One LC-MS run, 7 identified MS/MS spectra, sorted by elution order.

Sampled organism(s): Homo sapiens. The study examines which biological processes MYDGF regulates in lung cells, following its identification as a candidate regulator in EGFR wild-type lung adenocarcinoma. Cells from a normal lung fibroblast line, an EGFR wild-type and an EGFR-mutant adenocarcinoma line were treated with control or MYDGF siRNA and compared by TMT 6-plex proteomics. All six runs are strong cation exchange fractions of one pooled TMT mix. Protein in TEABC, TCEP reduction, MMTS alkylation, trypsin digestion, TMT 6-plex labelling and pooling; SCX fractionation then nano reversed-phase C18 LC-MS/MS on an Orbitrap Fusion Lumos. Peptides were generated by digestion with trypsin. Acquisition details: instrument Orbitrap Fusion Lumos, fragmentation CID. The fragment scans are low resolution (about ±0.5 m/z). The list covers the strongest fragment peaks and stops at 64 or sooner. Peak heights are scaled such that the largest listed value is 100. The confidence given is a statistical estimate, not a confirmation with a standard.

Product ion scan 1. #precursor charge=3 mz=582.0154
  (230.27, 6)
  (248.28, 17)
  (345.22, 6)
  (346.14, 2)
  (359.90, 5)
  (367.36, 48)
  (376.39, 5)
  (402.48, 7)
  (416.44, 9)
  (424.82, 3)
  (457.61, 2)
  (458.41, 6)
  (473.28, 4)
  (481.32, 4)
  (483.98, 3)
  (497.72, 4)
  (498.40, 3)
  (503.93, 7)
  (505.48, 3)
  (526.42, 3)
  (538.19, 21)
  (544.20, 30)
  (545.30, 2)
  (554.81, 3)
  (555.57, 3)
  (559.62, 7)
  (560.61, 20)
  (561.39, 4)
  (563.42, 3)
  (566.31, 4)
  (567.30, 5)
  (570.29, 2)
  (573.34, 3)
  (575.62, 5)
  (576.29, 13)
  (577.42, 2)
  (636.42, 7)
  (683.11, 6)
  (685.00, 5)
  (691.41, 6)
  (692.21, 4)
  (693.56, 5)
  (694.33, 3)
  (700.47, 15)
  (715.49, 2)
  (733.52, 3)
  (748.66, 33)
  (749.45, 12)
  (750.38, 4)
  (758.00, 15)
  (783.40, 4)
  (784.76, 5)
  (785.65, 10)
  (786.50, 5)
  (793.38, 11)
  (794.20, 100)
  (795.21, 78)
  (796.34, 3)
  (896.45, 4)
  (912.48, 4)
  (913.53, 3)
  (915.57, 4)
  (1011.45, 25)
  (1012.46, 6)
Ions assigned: b1 = 345.22; y2^2+ = 367.36; y1 = 376.39; b2 = 473.28; y4^2+ = 481.32; parent-18^3+ = 576.29; b7^2+ = 685.00; y7^2+ = 700.47; y2 = 733.52; b4 = 783.40; b5 = 896.45; b6 = 1011.45; b6 iso1 = 1012.46
Hits:
  [TMT6plex]-DQYFLDK[TMT6plex]K[TMT6plex] (prob. 0.99)
Modifications: a TMT 6/10/11-plex tag on the N-terminus, a TMT 6/10/11-plex tag on K7 and a TMT 6/10/11-plex tag on K8
Matched intensity: 22%
Bond coverage: 6 of 7
Observed mass: 1743.024 Da

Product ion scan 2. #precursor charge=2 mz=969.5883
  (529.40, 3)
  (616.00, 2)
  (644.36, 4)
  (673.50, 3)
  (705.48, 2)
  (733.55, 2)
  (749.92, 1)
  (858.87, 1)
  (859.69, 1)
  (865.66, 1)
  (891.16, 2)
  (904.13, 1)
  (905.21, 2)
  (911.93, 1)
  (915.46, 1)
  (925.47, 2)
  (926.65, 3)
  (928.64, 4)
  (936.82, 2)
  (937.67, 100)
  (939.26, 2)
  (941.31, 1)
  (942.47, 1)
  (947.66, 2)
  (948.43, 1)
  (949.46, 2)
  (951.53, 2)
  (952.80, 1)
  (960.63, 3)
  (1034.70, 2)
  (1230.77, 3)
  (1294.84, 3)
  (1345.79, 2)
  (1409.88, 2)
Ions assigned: b3 = 529.40; b4 = 644.36; y2 = 733.55; y4 = 947.66; parent-18^2+ = 960.63; y7 = 1294.84; y8 = 1409.88
Hits:
  [TMT6plex]-ALDDM[Oxidation]ISTLK[TMT6plex]K[TMT6plex] (prob. 0.90)
Modifications: a TMT 6/10/11-plex tag on the N-terminus, oxidation on M5, a TMT 6/10/11-plex tag on K10 and a TMT 6/10/11-plex tag on K11
Matched intensity: 11%
Bond coverage: 4 of 10
Observed mass: 1937.162 Da

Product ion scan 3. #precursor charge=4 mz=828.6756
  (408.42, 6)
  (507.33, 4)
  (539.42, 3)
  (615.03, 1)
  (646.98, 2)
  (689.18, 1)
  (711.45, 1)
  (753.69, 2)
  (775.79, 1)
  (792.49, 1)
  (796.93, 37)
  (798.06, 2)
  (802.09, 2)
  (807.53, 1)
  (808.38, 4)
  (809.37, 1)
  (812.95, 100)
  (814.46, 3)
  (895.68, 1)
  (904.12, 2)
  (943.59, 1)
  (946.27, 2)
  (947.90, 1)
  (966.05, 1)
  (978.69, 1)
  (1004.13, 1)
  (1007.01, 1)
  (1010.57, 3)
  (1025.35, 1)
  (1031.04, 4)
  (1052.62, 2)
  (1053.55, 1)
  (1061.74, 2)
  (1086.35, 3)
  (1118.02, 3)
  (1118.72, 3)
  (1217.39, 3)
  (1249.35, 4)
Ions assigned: b3^2+ = 408.42; b5^2+ = 539.42; y14^2+ = 904.12; b12^2+ = 1010.57; y16-18^2+ = 1052.62; y17^2+ = 1118.02; y19^2+ = 1249.35
Hits:
  [TMT6plex]-IK[TMT6plex]DM[Oxidation]DLWEQQEEERITTM[Oxidation]QLER (prob. 0.90)
Modifications: a TMT 6/10/11-plex tag on the N-terminus, a TMT 6/10/11-plex tag on K2, oxidation on M4 and oxidation on M18
Matched intensity: 11%
Bond coverage: 4 of 21
Observed mass: 3310.673 Da

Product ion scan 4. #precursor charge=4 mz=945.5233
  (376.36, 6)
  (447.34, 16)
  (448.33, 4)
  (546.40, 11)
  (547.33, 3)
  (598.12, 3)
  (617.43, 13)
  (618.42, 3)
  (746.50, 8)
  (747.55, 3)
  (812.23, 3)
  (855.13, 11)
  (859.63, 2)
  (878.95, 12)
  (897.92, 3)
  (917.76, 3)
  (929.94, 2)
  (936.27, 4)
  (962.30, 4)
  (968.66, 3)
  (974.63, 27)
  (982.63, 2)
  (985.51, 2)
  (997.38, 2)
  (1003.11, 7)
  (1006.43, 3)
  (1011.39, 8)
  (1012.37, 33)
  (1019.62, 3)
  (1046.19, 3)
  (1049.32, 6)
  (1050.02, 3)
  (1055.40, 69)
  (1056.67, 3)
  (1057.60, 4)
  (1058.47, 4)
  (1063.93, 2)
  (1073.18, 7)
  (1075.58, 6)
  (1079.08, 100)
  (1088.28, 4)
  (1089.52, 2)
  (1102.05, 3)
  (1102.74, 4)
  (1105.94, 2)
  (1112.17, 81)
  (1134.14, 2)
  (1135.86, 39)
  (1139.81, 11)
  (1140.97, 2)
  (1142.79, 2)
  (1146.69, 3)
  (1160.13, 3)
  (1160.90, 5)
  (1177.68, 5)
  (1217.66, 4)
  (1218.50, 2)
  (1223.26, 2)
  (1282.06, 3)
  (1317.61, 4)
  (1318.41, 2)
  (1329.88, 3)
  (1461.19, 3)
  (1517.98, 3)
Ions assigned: y1 = 376.36; y2 = 447.34; y2 iso1 = 448.33; y3 = 546.40; y3 iso1 = 547.33; y4 = 617.43; y4 iso1 = 618.42; y5 = 746.50; y5 iso1 = 747.55; y6 = 859.63; b19^3+ = 878.95; y7 = 974.63; b13^2+ = 1011.39; b23^3+ = 1012.37; y9 = 1146.69; b16^2+ = 1160.13; y10 = 1217.66; y10 iso1 = 1218.50
Hits:
  [TMT6plex]-EK[TMT6plex]FEPTVFRDTLVQGLNEAGDDLEAVAK[TMT6plex] (prob. 0.99)
Modifications: a TMT 6/10/11-plex tag on the N-terminus, a TMT 6/10/11-plex tag on K2 and a TMT 6/10/11-plex tag on K28
Matched intensity: 27%
Bond coverage: 11 of 27
Observed mass: 3778.064 Da

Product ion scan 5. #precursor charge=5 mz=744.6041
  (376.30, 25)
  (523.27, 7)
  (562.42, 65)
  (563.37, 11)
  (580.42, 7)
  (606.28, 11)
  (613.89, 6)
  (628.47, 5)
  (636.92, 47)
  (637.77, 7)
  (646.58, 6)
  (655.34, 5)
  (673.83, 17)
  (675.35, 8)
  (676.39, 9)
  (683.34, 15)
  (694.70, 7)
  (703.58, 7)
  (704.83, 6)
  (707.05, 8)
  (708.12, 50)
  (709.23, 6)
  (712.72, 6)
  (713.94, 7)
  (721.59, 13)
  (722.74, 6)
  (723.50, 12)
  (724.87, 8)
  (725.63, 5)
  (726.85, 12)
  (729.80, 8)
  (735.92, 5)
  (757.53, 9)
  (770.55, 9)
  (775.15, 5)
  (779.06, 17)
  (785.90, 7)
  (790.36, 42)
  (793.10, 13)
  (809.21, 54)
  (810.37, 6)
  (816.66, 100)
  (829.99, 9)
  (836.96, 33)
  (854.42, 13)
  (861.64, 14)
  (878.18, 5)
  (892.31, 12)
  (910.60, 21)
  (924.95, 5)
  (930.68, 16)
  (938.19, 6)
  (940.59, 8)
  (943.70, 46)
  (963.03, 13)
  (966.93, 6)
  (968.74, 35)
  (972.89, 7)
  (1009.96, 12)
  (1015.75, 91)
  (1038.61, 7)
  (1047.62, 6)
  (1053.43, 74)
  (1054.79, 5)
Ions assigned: y1 = 376.30; y2 = 562.42; y2 iso1 = 563.37; b3 = 606.28; b4 = 703.58; y14^3+ = 721.59; y16^3+ = 793.10; b5 or y17^3+ = 816.66; y18^3+ = 854.42; b19^3+ = 861.64; b6 or y20^3+ = 930.68; b21^3+ = 943.70; b15^2+ = 968.74; b23^3+ = 1015.75; b24^3+ = 1053.43
Hits:
  [TMT6plex]-NM[Oxidation]DPLNDNIATLLHQSSDK[TMT6plex]FVSELWK[TMT6plex] (prob. 0.99)
Modifications: a TMT 6/10/11-plex tag on the N-terminus, oxidation on M2, a TMT 6/10/11-plex tag on K19 and a TMT 6/10/11-plex tag on K26
Matched intensity: 47%
Bond coverage: 11 of 25
Observed mass: 3717.984 Da

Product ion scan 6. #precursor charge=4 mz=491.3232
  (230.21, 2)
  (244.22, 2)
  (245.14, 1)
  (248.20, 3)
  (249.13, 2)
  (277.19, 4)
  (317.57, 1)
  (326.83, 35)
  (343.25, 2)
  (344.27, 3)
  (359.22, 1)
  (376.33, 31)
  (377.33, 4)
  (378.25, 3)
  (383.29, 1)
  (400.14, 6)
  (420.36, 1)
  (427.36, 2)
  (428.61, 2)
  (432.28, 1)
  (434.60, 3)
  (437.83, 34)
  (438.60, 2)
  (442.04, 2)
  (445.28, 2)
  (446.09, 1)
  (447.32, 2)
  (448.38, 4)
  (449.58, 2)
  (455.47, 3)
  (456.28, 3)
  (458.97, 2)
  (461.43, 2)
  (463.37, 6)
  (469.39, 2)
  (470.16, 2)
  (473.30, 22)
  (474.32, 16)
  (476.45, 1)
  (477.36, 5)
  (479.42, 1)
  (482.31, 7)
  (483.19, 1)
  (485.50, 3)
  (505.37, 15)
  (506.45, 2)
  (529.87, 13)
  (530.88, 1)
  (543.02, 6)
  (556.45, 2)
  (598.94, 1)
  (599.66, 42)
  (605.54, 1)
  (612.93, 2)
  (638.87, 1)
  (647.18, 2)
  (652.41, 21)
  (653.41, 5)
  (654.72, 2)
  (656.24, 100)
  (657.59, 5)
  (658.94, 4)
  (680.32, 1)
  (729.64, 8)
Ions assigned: y3^2+ = 326.83; y1 = 376.33; y1 iso1 = 377.33; b5^2+ = 485.50; y2 = 505.37; y2 iso1 = 506.45; b6^2+ = 543.02; b7^2+ = 599.66; y3 = 652.41; y3 iso1 = 653.41; b8^2+ = 656.24
Hits:
  [TMT6plex]-LK[TMT6plex]GVIDLIFEK[TMT6plex] (prob. 0.99)
Modifications: a TMT 6/10/11-plex tag on the N-terminus, a TMT 6/10/11-plex tag on K2 and a TMT 6/10/11-plex tag on K11
Matched intensity: 56%
Bond coverage: 6 of 10
Observed mass: 1961.264 Da

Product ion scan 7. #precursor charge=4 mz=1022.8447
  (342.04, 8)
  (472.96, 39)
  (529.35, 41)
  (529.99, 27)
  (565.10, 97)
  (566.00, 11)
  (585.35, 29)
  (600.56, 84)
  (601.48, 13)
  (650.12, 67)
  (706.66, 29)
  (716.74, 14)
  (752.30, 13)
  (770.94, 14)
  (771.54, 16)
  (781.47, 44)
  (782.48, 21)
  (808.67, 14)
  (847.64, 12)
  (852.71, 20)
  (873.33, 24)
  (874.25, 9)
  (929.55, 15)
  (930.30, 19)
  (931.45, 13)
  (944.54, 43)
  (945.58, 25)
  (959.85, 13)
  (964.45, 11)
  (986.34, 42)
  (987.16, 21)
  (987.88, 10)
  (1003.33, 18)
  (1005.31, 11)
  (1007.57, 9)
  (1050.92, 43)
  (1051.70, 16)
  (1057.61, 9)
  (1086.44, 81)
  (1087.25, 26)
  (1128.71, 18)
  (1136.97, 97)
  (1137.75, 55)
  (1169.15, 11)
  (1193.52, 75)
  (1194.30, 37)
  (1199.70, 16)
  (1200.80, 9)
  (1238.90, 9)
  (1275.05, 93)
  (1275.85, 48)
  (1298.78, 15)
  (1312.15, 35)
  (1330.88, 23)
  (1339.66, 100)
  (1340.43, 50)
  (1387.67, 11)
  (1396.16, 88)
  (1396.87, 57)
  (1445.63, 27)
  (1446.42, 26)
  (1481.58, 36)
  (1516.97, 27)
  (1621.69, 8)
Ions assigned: b5 = 585.35; b12^2+ = 650.12; b13^2+ = 706.66; b7 = 781.47; b7 iso1 = 782.48; y11^2+ = 808.67; y3 = 847.64; b15^2+ = 852.71; y12^2+ = 873.33; y13^2+ = 929.55; b8 = 944.54; b8 iso1 = 945.58; b17^2+ = 959.85; b18-18^2+ or y14^2+ = 986.34; y23^3+ = 987.88; b19-18^2+ or y15^2+ = 1050.92; b9 = 1057.61; y16^2+ = 1086.44; b10 = 1128.71; y17^2+ = 1136.97; y18^2+ = 1193.52; b11 = 1199.70; b11 iso1 = 1200.80; y19^2+ = 1275.05; b12 = 1298.78; y20^2+ = 1339.66; y21^2+ = 1396.16; y22^2+ = 1445.63; b30^2+ = 1621.69
Hits:
  [TMT6plex]-VGAGAPVYLAAVLEYLTAEILELAGNAARDNK[TMT6plex]K[TMT6plex] (prob. 0.99)
Modifications: a TMT 6/10/11-plex tag on the N-terminus, a TMT 6/10/11-plex tag on K32 and a TMT 6/10/11-plex tag on K33
Matched intensity: 53%
Bond coverage: 16 of 32
Observed mass: 4087.350 Da